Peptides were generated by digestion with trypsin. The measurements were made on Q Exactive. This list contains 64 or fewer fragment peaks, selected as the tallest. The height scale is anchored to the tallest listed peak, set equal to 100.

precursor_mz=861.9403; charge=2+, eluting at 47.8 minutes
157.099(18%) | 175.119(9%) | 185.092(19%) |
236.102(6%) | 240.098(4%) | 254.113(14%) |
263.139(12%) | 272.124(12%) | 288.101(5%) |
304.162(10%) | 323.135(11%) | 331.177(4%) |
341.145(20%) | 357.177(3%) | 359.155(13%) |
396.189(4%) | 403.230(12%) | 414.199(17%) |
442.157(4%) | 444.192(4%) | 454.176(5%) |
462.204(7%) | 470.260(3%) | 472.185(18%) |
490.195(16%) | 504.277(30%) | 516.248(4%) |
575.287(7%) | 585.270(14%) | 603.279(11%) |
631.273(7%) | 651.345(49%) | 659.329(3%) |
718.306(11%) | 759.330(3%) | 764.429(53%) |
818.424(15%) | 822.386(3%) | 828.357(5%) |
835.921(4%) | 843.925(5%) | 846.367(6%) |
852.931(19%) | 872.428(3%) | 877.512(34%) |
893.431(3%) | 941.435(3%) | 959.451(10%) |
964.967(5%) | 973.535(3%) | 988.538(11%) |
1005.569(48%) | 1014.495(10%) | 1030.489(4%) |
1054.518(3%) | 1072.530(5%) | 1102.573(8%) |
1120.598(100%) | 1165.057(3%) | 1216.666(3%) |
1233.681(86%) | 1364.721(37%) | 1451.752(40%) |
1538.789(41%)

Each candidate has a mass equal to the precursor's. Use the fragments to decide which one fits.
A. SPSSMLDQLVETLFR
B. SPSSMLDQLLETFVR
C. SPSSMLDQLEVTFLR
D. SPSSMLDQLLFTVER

D fits best. b and y ions matched in the spectrum: 18 for A, 20 for B, 18 for C and 23 for D.

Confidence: confident, 99%
Fragment ions: {"175.119": "y1", "304.162": "y2", "403.230": "y3", "504.277": "y4", "651.345": "y5", "764.429": "y6", "877.512": "y7", "1005.569": "y8", "1120.598": "y9", "1233.681": "y10", "1364.721": "y11", "1451.752": "y12", "1538.789": "y13", "818.424": "y14²⁺", "185.092": "b2", "272.124": "b3", "359.155": "b4", "490.195": "b5", "603.279": "b6", "718.306": "b7", "846.367": "b8", "959.451": "b9", "1072.530": "b10", "988.538": "y8-NH3", "1216.666": "y10-NH3", "254.113": "b3-H2O", "341.145": "b4-H2O", "472.185": "b5-H2O", "585.270": "b6-H2O", "828.357": "b8-H2O", "941.435": "b9-H2O", "1054.518": "b10-H2O", "157.099": "a2", "462.204": "a5", "575.287": "a6", "852.931": "precursor-H2O²⁺", "357.177": "int(LDQ)", "470.260": "int(LDQL)", "516.248": "int(PSSML)", "631.273": "int(PSSMLD)"}